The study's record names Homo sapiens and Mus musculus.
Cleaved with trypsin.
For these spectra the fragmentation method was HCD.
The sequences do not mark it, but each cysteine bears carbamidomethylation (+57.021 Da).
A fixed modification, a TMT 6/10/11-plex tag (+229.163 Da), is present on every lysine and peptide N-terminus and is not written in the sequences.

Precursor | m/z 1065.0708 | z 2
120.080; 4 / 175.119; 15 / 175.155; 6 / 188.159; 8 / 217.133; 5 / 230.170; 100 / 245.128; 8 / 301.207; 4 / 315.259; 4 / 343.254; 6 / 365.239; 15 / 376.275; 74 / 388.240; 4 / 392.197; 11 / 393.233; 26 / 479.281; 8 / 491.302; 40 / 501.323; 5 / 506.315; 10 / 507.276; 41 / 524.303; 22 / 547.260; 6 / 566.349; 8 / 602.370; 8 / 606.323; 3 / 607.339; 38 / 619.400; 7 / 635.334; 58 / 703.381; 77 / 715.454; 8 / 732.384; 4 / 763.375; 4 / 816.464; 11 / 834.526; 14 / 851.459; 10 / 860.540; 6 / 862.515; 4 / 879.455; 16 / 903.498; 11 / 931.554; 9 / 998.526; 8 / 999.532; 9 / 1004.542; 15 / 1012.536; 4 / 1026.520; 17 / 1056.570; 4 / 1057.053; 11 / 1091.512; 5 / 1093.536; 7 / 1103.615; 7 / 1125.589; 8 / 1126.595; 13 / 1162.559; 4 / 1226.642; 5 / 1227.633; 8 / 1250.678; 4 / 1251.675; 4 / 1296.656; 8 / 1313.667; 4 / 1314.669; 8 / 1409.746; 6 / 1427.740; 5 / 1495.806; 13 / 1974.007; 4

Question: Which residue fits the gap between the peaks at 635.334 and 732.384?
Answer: Peak-to-peak difference 97.050; matches proline (P), residue mass 97.053.

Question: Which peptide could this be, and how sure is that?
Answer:
#1 YNQPFFVTSLPDDK: confident

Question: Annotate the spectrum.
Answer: imm F 120.080, int(PF-CO) 217.133, whole tag 230.170, int(PF) 245.128, a1+ 365.239, y1+ 376.275, int(PFF) 392.197, b1+ 393.233, a2+ 479.281, y2+ 491.302, b2+ 507.276, y3+ 606.323, a3+ 607.339, b3+ 635.334, y4+ 703.381, b4+ 732.384, y5+ 816.464, a5+ 851.459, b5+ 879.455, y6+ 903.498, a6+ 998.526, a6+ isotope 999.532, y7+ 1004.542, b6+ 1026.520, y8+ 1103.615, b7+ 1125.589, b8+ 1226.642, y9+ 1250.678, y9+ isotope 1251.675, b9-NH3+ 1296.656, b9+ 1313.667

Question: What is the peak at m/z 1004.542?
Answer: It is y7+ at m/z 1004.542: the last 7 residues (TSLPDDK), charge 1+.